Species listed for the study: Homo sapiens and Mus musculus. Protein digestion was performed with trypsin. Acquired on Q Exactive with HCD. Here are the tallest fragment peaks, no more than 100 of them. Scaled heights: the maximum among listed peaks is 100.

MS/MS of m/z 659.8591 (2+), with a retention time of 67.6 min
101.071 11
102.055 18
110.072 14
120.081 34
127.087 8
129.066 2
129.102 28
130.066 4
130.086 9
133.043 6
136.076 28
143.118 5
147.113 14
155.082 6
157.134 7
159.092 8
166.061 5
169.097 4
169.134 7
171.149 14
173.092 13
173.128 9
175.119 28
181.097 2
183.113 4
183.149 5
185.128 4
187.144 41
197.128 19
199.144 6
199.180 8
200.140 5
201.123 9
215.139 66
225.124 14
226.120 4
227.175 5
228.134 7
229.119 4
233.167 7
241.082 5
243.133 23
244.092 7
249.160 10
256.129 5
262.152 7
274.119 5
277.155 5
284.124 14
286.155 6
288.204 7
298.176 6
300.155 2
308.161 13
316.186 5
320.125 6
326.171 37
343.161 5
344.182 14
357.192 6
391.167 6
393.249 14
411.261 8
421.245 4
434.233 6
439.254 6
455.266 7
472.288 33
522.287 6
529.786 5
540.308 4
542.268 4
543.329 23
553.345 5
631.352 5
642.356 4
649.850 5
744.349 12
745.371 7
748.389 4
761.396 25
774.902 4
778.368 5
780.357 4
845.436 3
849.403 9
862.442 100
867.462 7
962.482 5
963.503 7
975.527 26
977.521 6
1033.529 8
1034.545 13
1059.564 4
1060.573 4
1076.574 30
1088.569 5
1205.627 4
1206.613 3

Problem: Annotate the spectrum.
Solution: 175.119 is y1; 262.152 is y2; 472.288 is y4; 543.329 is y5; 761.396 is y6; 862.442 is y7; 975.527 is y8; 1076.574 is y9; 243.133 is b2; 344.182 is b3; 455.266 is y4-NH3; 529.786 is y9-H2O++; 225.124 is b2-H2O; 326.171 is b3-H2O; 439.254 is b4-H2O; 540.308 is b5-H2O; 102.055 is a1; 215.139 is a2; 316.186 is a3; 169.097 is int(AP); 173.128 is int(LS-CO); 183.113 is int(LS-H2O); 201.123 is int(LS); 298.176 is int(PLS); 320.125 is int(TW[+31.9898]); 159.092 is imm(W)

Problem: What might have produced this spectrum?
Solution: ELTITW[+31.9898]APLSR, 90%

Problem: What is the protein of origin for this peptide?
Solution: Contactin-1 (CNTN1, Q12860, Homo sapiens), residues 722 to 732 (shared; other genes: 1).

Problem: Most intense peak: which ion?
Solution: You are looking at y7 at m/z 862.442, which corresponds to the last 7 residues (TWAPLSR), charge 1+.

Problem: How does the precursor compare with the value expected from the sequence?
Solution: Theoretical m/z = 659.8537, thus error = +8.2 ppm.